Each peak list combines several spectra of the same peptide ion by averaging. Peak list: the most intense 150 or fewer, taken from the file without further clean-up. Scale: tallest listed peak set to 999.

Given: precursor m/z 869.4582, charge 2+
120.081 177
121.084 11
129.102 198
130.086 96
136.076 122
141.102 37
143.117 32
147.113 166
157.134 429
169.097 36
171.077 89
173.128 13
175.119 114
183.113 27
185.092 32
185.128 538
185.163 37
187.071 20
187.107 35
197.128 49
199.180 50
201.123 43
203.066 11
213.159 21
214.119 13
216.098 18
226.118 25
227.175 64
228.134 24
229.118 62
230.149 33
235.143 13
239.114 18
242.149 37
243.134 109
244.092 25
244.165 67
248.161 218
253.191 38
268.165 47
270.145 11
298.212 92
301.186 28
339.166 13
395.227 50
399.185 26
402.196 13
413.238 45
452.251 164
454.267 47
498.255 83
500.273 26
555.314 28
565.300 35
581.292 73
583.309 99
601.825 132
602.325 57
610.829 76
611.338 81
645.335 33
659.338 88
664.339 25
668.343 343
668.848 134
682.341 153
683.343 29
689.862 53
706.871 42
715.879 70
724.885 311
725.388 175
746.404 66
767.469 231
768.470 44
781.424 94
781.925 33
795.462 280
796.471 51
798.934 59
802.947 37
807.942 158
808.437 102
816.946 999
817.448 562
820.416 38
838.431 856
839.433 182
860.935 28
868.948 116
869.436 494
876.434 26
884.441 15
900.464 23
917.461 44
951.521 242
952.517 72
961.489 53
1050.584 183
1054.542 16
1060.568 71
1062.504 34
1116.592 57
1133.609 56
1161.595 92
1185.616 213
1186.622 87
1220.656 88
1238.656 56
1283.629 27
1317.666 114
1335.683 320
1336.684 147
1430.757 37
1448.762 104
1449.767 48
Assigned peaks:
ion	m/z
y1 +K	147.113
y2 +T	248.161
y3 +F	395.227
y4 +G	452.251
y5 +E	581.292
y6 +T	682.341
y8 +GV	838.431
y9 +I	951.521
y10 +V	1050.584
b2 +[Carboxymethyl]-AL	243.134
y1-H2O	129.102
y1-NH3	130.086
y2-H2O	230.149
y8-H2O	820.416
immonium F	120.081
immonium F M+1	121.084
y6 M+1	683.343
y8 M+1	839.433
y9 M+1	952.517
Candidate sequences:
- [Carboxymethyl]-ALLNSMVIGVTEGFTK | very high
Modifications: carboxymethylation on the N-terminus | Protein match: Large ribosomal subunit protein uL6 (rplF, P0AG55) | Organism: Escherichia coli | Stretches of unproven order: A1-L2, L3-M6, G9-V10

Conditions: The sample was prepared from Escherichia coli. For these spectra the fragmentation method was HCD.